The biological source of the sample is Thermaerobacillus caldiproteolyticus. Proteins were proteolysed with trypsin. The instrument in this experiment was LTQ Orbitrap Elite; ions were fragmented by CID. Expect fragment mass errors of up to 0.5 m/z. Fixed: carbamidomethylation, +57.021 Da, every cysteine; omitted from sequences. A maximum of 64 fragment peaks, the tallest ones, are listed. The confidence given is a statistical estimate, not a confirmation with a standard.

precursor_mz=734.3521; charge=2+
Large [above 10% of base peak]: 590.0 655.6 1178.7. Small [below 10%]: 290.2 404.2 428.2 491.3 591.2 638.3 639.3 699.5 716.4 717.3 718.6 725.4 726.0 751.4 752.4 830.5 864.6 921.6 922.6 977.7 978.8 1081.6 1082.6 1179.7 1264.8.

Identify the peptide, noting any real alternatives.
TGMPCGILFSAEGK - 99%

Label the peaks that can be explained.
b3 = 290.2, y5 = 491.3, y11++ = 590.0, y6 = 638.3, y6 13C = 639.3, y12++ = 655.6, b7 = 717.3, prec-H2O++ = 725.4, y7 = 751.4, y7 13C = 752.4, b8 = 830.5, y9 = 921.6, y9 13C = 922.6, b9 = 977.7, b9 13C = 978.8, y10 = 1081.6, y10 13C = 1082.6, y11 = 1178.7, y11 13C = 1179.7